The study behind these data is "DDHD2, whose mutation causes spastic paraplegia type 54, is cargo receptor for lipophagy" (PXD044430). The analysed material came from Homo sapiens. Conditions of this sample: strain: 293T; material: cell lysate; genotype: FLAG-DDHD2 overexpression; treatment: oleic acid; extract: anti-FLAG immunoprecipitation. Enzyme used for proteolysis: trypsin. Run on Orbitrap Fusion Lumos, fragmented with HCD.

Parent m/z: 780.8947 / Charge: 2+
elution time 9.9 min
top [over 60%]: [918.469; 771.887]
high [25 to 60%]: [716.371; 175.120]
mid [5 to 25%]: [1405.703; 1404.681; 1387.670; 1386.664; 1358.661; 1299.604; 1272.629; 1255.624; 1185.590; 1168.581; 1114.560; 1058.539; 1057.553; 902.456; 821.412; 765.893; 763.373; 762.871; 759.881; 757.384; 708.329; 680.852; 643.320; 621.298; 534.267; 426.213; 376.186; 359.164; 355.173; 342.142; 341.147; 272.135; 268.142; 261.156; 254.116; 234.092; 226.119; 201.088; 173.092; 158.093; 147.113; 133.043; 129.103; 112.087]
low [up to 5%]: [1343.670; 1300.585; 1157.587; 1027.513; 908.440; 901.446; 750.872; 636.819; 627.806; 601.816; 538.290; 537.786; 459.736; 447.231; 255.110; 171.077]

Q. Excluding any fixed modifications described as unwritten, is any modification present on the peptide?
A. No modifications to list.

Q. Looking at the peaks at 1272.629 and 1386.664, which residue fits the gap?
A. Taking the difference yields 114.035, in agreement with asparagine (N), residue mass 114.043.

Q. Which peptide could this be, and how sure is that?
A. EAASQRPLSSSASNR
Reliability: 99%

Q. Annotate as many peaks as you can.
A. 112.087 (R-NH3 immonium); 158.093 (y1-NH3); 173.092 (a2); 175.120 (y1); 201.088 (b2); 254.116 (b3-H2O); 272.135 (y2-NH3); 341.147 (b4-H2O); 359.164 (y3-NH3); 447.231 (y4); 459.736 (y9++); 534.267 (y5); 537.786 (y10++); 538.290 (y10++ isotope); 601.816 (y11++); 621.298 (y6); 627.806 (b13-H2O++); 636.819 (b13++); 643.320 (b6); 680.852 (y13++); 708.329 (y7); 716.371 (y14++); 771.887 (precursor-H2O++); 821.412 (y8); 901.446 (y9-NH3); 902.456 (y9-NH3 isotope); 918.469 (y9); 1027.513 (b10); 1057.553 (y10-NH3); 1114.560 (b11); 1157.587 (a12); 1185.590 (b12); 1272.629 (b13); 1343.670 (y13-NH3); 1386.664 (b14); 1387.670 (b14 isotope)

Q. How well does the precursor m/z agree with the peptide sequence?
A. Taking 780.8899 as the calculated m/z, the error equals +6.2 ppm.